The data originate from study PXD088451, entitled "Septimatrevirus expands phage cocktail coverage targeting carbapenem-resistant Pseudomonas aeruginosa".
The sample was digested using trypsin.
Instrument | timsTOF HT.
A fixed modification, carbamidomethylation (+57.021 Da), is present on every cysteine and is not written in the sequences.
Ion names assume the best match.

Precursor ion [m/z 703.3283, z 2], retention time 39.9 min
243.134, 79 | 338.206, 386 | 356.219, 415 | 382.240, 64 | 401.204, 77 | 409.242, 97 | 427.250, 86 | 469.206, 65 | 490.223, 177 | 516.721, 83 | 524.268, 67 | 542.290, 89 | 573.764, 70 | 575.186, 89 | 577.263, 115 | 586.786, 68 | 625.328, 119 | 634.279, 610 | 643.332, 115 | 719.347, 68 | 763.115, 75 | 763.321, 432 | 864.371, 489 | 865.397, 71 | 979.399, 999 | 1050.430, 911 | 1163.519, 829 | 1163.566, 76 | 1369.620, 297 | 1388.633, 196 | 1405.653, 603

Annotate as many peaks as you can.
243.134	b2
338.206	b3-H2O
356.219	b3
401.204	internal LADT
409.242	b4-H2O
427.250	b4
490.223	y4
516.721	y10-H2O 2+
524.268	b5-H2O
577.263	y5
634.279	y6
643.332	b6
763.321	y7
864.371	y8
979.399	y9
1050.430	y10
1163.519	y11
1405.653	prec

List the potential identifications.
ELLADTEGSGEER
ID confidence: 0.99

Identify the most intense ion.
The ion y9 accounts for m/z 979.399: the last 9 residues (DTEGSGEER), charge 1+.